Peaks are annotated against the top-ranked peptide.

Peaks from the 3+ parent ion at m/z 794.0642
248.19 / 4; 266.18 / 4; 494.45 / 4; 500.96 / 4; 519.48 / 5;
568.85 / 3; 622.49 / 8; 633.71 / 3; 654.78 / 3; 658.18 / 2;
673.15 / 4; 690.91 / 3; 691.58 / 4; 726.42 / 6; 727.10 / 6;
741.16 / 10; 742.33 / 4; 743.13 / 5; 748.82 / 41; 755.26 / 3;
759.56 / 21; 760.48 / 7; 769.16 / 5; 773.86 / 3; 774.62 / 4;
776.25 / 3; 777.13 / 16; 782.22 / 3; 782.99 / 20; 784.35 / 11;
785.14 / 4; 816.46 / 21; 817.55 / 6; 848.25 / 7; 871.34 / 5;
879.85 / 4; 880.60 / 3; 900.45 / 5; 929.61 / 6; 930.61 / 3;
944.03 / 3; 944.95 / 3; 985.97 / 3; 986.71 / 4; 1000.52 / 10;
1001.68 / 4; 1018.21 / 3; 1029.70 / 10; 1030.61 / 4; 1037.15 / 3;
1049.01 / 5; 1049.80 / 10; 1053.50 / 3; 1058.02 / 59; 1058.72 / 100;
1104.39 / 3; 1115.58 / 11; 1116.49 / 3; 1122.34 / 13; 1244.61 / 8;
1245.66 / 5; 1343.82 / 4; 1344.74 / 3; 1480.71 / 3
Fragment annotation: 1058.02 y19^2 | 748.82 y20^3 | 759.56 y6 | 816.46 y7 | 782.99 b14^2 | 1122.34 y20^2 | 1115.58 y10 | 1000.52 y9 | 1029.70 y18^2 | 741.16 y13^2 | 1244.61 y11 | 622.49 y5 | 760.48 y6 iso1 | 817.55 y7 iso1 | 929.61 y8 | 726.42 b13^2 | 900.45 b8 | 1245.66 y11 iso1 | 519.48 b9^2 | 1001.68 y9 iso1 | 500.96 y9^2 | 1343.82 y12 | 266.18 b2 | 944.03 b17^2 | 1116.49 y10 iso1 | 690.91 b12^2 | 568.85 b10^2 | 985.97 y17^2 | 930.61 y8 iso1 | 1344.74 y12 iso1 | 1480.71 y13
Sequence: HKGSFETIHVEDALGHQFATR, 99%
Modified residues: none | Elemental formula: C105H158N32O32 | Intensity explained: 55% | Cleavages seen: 14 of 20

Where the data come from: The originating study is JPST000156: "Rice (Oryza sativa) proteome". In terms of species, the sample is from Oryza sativa. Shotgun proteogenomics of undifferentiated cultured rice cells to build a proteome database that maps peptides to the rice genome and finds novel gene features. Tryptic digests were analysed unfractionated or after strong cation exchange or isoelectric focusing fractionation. The protease here was trypsin. The mass spectrometer was LTQ Orbitrap. The fragment scans are low resolution (about ±0.5 m/z).